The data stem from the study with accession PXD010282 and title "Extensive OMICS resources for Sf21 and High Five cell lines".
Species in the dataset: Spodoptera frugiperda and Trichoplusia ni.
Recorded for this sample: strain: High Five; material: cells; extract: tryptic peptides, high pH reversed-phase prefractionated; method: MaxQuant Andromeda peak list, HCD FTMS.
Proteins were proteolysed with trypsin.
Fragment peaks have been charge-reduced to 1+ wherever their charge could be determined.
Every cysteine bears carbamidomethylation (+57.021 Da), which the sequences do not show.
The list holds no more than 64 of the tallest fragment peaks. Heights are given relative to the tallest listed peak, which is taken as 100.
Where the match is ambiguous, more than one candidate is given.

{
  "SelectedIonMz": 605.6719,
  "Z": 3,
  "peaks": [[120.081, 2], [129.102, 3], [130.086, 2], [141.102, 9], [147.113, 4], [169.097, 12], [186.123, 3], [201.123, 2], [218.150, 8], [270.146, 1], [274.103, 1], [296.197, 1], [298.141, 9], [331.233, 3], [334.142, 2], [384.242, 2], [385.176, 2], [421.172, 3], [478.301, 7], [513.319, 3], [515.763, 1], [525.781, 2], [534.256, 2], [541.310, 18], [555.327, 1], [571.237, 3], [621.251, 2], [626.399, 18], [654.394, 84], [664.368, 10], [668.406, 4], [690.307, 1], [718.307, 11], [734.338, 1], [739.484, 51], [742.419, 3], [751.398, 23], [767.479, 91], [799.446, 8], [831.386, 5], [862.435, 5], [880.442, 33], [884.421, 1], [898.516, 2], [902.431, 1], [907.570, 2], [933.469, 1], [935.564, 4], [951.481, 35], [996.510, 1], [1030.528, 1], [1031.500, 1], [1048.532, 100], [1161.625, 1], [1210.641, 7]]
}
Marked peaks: y10+ at 1048.53 | b7+ at 767.48 | b6+ at 654.39 | a7+ at 739.48 | y9+ at 951.48 | y8+ at 880.44 | y7+ at 751.40 | a6+ at 626.40 | b5+ at 541.31 | PA internal at 169.10 | y6+ at 664.37 | PAE internal at 298.14 | PA-CO internal at 141.10 | y2+ at 218.15 | y4+ at 478.30 | y8-H2O+ at 862.44 | y1+ at 147.11 | b9+ at 935.56 | PAESGE internal at 571.24 | y3+ at 331.23 | SGEF internal at 421.17 | y1-H2O+ at 129.10 | a9+ at 907.57 | b7++ at 384.24 | y2-NH3+ at 201.12 | y1-NH3+ at 130.09 | b2-NH3++ at 120.08 | GEF internal at 334.14 | ESG internal at 274.10 | y11+ at 1161.63 | y9-H2O+ at 933.47 | y10-H2O++ at 515.76 | y10-NH3+ at 1031.50 | y10-H2O+ at 1030.53
Likeliest peptide: VREGVLLPAESGEFIAK
Certainty: 99%
Modifications: none
Chemical formula: C82H135N21O25
Calculated monoisotopic mass: 1813.9938 Da
Share of listed intensity explained: 90%
Cleavages seen: 11 of 16
Taxon: Trichoplusia ni